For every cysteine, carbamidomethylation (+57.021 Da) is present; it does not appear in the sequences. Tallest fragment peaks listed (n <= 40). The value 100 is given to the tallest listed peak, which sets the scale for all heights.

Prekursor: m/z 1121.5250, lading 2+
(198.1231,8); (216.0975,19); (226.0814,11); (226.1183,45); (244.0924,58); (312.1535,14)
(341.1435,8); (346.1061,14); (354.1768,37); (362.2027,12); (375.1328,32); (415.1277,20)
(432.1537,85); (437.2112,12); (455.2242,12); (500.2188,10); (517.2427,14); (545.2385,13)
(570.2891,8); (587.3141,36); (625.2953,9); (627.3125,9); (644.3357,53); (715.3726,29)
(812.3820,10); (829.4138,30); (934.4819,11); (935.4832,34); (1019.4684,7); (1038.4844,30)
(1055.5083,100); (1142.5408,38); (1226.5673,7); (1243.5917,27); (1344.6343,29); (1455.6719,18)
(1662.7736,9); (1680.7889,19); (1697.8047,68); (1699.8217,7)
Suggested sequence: NEMGIPQQTTSPENAGPQNTK
Confidence: secure, 99%
Elemental formula: C91H148N28O36S
Mass error: +1.0 ppm
Order not fixed by the main ion series: N1-E2, P6-Q8, P12-E13, P17-Q18, N19-K21
Ions assigned: 362.2027: y3; 587.3141: y5; 644.3357: y6; 715.3726: y7; 829.4138: y8; 1055.5083: y10; 1142.5408: y11; 1243.5917: y12; 1344.6343: y13; 1697.8047: y16; 244.0924: b2; 375.1328: b3; 432.1537: b4; 545.2385: b5; 570.2891: y5-NH3; 627.3125: y6-NH3; 812.3820: y8-NH3; 1038.4844: y10-NH3; 1226.5673: y12-NH3; 1455.6719: y14-NH3; 1680.7889: y16-NH3; 226.0814: b2-H2O; 415.1277: b4-NH3; 216.0975: a2; 517.2427: a5; 198.1231: PQ-CO internal; 226.1183: PQ internal; 341.1435: PEN internal; 354.1768: PQQ internal; 455.2242: PQQT internal

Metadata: Digested with trypsin. These spectra were measured on Orbitrap Fusion Lumos.